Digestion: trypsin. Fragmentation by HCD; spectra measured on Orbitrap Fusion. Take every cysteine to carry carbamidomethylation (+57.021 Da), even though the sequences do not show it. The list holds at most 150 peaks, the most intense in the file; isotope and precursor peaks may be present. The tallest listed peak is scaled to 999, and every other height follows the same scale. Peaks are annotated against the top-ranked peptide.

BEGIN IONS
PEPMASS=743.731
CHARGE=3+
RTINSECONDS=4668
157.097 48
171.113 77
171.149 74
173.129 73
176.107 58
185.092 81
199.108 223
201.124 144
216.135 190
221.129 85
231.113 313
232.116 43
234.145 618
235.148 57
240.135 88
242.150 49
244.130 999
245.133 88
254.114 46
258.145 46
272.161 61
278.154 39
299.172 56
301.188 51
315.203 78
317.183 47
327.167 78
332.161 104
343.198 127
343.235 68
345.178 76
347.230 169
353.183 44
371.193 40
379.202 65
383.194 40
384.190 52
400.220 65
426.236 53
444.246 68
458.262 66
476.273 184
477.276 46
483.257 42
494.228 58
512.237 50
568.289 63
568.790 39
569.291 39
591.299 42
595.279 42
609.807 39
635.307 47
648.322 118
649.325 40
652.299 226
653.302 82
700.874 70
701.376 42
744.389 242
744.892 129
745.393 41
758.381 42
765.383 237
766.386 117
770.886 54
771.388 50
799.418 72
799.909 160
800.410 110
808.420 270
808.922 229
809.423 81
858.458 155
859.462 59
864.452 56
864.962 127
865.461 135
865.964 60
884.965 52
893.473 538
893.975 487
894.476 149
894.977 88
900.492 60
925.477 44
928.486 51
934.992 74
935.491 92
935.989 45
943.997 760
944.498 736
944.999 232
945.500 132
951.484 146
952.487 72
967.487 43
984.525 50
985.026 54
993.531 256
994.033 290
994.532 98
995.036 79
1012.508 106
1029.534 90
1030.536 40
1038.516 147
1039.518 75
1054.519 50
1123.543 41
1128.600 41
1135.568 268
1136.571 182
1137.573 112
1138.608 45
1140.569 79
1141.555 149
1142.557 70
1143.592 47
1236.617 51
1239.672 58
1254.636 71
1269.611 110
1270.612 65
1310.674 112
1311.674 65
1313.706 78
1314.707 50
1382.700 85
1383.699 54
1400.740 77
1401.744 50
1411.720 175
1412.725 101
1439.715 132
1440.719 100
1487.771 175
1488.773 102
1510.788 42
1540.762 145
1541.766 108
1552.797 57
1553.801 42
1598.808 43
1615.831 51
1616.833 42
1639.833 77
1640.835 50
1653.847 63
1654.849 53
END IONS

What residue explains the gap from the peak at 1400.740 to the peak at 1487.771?
The spacing of 87.031 matches serine (S), whose residue mass is 87.032.

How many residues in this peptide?
The peptide is 22 residues long.

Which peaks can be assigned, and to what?
234.145 (y2) | 347.230 (y3) | 476.273 (y4) | 591.299 (y5) | 648.322 (y6) | 858.458 (y8) | 1313.706 (y12) | 1400.740 (y13) | 700.874 (y13^2+) | 1487.771 (y14) | 1615.831 (y15) | 808.420 (y15^2+) | 864.962 (y16^2+) | 893.473 (y17^2+) | 943.997 (y18^2+) | 993.531 (y19^2+) | 244.130 (b3) | 343.198 (b4) | 444.246 (b5) | 458.262 (y4-H2O) | 1239.672 (y11-NH3) | 1598.808 (y15-NH3) | 799.418 (y15-H2O^2+) | 799.909 (y15-NH3^2+) | 884.965 (y17-NH3^2+) | 934.992 (y18-H2O^2+) | 935.491 (y18-NH3^2+) | 984.525 (y19-H2O^2+) | 426.236 (b5-H2O) | 483.257 (b6-H2O) | 216.135 (a3) | 315.203 (a4) | 157.097 (internal GV) | 171.113 (internal GI) | 173.129 (internal VT-CO) | 201.124 (internal VT) | 240.135 (internal VTG-H2O) | 242.150 (internal IQ) | 258.145 (internal VTG) | 272.161 (internal TGI) | 299.172 (internal GIQ) | 345.178 (internal SSGL) | 383.194 (internal PLGD) | 400.220 (internal TGIQ) | 512.237 (internal PLGDE) | 235.148 (y2 isotope) | 245.133 (b3 isotope) | 477.276 (y4 isotope) | 649.325 (y6 isotope) | 701.376 (y13^2+ isotope) | 800.410 (y15-NH3^2+ isotope) | 808.922 (y15^2+ isotope) | 809.423 (y15^2+ 2nd isotope) | 859.462 (y8 isotope) | 865.461 (y16^2+ isotope) | 865.964 (y16^2+ 2nd isotope) | 893.975 (y17^2+ isotope) | 894.476 (y17^2+ 2nd isotope) | 894.977 (y17^2+ 3rd isotope) | 935.989 (y18-NH3^2+ isotope) | 944.498 (y18^2+ isotope) | 944.999 (y18^2+ 2nd isotope) | 945.500 (y18^2+ 3rd isotope) | 985.026 (y19-H2O^2+ isotope) | 994.033 (y19^2+ isotope) | 994.532 (y19^2+ 2nd isotope) | 995.036 (y19^2+ 3rd isotope) | 1314.707 (y12 isotope) | 1401.744 (y13 isotope) | 1488.773 (y14 isotope) | 1616.833 (y15 isotope)

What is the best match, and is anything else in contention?
SGVVTGIQSSGLREPLGDEISK
Match confidence: 0.99
Likely interfering peptide: FTTPSSVLGTDTMK (2+), giving 278.154 (y2) | 379.202 (y3) | 494.228 (y4) | 595.279 (y5) | 652.299 (y6) | 765.383 (y7) | 864.452 (y8) | 951.484 (y9) | 1038.516 (y10) | 1135.568 (y11) | 1236.617 (y12)